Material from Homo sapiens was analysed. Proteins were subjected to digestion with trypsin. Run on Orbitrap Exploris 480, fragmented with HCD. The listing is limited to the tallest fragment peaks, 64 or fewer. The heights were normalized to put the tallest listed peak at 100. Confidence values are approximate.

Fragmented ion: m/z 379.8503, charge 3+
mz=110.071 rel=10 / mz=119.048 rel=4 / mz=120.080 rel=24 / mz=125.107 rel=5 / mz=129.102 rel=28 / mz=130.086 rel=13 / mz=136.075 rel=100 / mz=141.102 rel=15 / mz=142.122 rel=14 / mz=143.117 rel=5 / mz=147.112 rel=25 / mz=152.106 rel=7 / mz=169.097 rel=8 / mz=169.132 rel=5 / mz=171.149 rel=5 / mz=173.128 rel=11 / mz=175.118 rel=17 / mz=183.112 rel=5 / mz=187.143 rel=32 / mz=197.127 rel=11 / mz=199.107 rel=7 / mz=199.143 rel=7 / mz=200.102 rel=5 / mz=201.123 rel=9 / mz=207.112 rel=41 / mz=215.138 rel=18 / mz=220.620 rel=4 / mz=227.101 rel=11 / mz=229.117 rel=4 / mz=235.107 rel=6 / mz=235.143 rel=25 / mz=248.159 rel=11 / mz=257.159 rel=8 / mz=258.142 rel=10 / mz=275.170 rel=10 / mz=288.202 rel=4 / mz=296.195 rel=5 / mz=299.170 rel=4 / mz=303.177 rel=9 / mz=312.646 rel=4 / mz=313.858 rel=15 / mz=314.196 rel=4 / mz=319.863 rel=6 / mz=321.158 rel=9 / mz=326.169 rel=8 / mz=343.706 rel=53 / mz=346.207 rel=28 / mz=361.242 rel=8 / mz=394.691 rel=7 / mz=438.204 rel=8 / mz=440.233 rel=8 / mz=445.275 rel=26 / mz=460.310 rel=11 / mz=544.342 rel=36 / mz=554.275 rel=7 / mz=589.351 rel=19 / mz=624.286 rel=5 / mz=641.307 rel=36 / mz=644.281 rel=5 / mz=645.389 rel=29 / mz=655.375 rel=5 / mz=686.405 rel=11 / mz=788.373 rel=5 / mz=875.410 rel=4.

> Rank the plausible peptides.
  YVSFSNHQR (0.99)

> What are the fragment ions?
y1 (175.12), y2 (303.18), y3 (440.23), y3²⁺ (220.62), y4 (554.28), y5 (641.31), y5²⁺ (321.16), y6 (788.37), y6²⁺ (394.69), y7 (875.41), y7²⁺ (438.20), y5-NH3 (624.29), y5-NH3²⁺ (312.65), a2 (235.14), imm H (110.07), imm F (120.08), imm Y (136.08)

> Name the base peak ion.
The signal at m/z 136.075 is annotated imm Y: the immonium ion of tyrosine.

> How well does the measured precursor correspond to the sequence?
The m/z should be 379.8527 in theory, so the error is -6.3 ppm.

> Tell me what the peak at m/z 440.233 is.
Peak m/z 440.233 -> y3: the last 3 residues (HQR), charge 1+.

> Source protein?
Zinc finger protein 814 (ZNF814, B7Z6K7), residues 281 to 289; it is shared, with other genes numbering 3.